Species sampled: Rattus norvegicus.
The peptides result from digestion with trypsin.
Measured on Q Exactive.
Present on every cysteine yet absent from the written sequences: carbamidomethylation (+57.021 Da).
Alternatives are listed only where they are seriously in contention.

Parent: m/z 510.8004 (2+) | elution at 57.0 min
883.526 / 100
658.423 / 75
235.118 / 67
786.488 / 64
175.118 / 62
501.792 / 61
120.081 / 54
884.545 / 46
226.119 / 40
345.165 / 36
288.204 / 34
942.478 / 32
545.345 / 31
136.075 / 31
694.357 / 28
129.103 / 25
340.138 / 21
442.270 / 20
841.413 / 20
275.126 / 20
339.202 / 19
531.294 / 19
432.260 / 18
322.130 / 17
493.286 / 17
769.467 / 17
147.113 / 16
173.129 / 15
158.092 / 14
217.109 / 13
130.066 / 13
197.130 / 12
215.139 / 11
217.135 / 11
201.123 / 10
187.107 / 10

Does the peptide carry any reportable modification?
No, nothing to report.

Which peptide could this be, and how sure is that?
HPQLLSGIR
Match confidence: secure

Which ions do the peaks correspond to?
158.092 -> y1-NH3, 173.129 -> int(LS-CO), 175.118 -> y1, 201.123 -> int(LS), 217.109 -> b2-H2O, 226.119 -> int(PQ), 235.118 -> b2, 288.204 -> y2, 339.202 -> int(PQL), 345.165 -> b3-H2O, 432.260 -> y4, 442.270 -> y8(2+), 501.792 -> p-H2O(2+), 545.345 -> y5, 658.423 -> y6, 769.467 -> y7-NH3, 786.488 -> y7, 883.526 -> y8

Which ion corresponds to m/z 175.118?
m/z: 175.118 | Ion: y1 | Description: the last residue (R), charge 1+

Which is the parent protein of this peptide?
Adenosylhomocysteinase (Ahcy, P10760), residues 143 to 151.

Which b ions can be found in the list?
b2.

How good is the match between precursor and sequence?
A theoretical m/z of 510.8011 puts the error at -1.3 ppm.